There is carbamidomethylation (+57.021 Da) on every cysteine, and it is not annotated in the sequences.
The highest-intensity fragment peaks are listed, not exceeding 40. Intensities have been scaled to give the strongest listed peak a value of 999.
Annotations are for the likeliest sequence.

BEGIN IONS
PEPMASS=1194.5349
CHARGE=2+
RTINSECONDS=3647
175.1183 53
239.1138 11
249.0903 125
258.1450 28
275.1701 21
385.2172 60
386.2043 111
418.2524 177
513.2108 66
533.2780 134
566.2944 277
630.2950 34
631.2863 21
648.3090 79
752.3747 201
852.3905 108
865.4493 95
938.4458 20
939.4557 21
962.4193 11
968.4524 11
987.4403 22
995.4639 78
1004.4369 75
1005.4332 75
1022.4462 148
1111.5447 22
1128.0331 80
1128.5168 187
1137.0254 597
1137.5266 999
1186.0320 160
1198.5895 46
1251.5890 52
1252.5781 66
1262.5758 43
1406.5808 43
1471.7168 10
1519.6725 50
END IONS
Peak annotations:
y1 +R: 175.1183
y3 +RS: 418.2524
y4 +D: 533.2780
y5 +D: 648.3090
y9: 1022.4462
y17++: 938.4458
y19++ +GG: 995.4639
y21++ +PW: 1137.0254
b5: 513.2108
b8 +PLE: 852.3905
b12: 1251.5890
y5-H2O: 630.2950
y5-NH3: 631.2863
y9-H2O: 1004.4369
y9-NH3: 1005.4332
y13-NH3: 1406.5808
y14-NH3: 1519.6725
y21-H2O++: 1128.0331
y21-NH3++: 1128.5168
precursor-NH3++: 1186.0320
y21++ iso1: 1137.5266
Best match: DPWGGPLEINTADSATDDDRSR (confidence 90%)
Mods: none | Formula: C98H150N30O40 | Share of listed intensity explained: 73% | Bonds covered: 10 of 21 | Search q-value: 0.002 | Measured neutral mass: 2387.055 Da

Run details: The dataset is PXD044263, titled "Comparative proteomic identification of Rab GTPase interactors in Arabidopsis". The origin of the sample is Arabidopsis thaliana. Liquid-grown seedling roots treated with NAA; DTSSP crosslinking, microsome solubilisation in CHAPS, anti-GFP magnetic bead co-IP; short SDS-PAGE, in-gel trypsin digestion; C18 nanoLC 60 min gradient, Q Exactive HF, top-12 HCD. Recorded for this sample: strain: Col-0; material: roots; treatment: naphthyl acetic acid; dose: 5 µM; time: 3 days after treatment (17 days growth); medium: 0.3x Murashige and Skoog, 1% sucrose, liquid; extract: anti-GFP co-immunoprecipitation of crosslinked microsomes. The digest was prepared with trypsin.